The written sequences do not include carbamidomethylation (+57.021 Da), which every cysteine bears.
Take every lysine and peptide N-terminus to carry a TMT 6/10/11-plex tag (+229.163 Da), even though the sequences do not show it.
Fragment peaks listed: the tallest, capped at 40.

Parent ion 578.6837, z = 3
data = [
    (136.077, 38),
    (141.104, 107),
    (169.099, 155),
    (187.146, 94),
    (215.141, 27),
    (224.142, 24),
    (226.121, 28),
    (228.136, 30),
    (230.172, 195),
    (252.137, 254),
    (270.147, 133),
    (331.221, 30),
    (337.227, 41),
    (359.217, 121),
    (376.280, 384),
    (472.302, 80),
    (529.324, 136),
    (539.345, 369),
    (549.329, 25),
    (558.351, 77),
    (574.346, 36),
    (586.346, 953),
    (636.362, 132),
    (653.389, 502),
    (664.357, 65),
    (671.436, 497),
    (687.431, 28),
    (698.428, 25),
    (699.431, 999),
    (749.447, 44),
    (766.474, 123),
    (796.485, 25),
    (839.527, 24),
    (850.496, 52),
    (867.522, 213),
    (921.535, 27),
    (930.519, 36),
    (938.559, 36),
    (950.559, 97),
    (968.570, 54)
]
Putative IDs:
- ELGGIPATLNYK [0.99]
PTMs: only the fixed ones; Calculated monoisotopic mass: 1733.0129 Da; Precursor mass error: +9.4 ppm; Backbone bonds with an ion: 11 of 11
Fragment ions: [(136.077, "imm(Y)"), (141.104, "int(PA-CO)"), (169.099, "int(PA)"), (187.146, "int(TL-CO)"), (215.141, "int(TL)"), (228.136, "int(LN)"), (230.172, "tag ion"), (252.137, "int(PAT-H2O)"), (270.147, "int(PAT)"), (331.221, "a_1"), (359.217, "b_1"), (376.280, "y_1"), (472.302, "b_2"), (529.324, "b_3"), (539.345, "y_2"), (558.351, "a_4"), (586.346, "b_4"), (636.362, "y_3-NH3"), (653.389, "y_3"), (671.436, "a_5"), (699.431, "b_5"), (749.447, "y_4-NH3"), (766.474, "y_4"), (796.485, "b_6"), (839.527, "a_7"), (850.496, "y_5-NH3"), (867.522, "b_7"), (921.535, "y_6-NH3"), (938.559, "y_6"), (950.559, "b_8-H2O"), (968.570, "b_8")]

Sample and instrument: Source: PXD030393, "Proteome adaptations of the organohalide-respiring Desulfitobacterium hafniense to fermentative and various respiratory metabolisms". Organism(s): Desulfitobacterium hafniense DCB-2. Conditions of this sample: strain: DCB-2; material: cells; extract: OFF-Gel peptide fraction; fraction: 07. Cleavage enzyme: trypsin. Data were collected with HCD fragmentation on Orbitrap Fusion Lumos.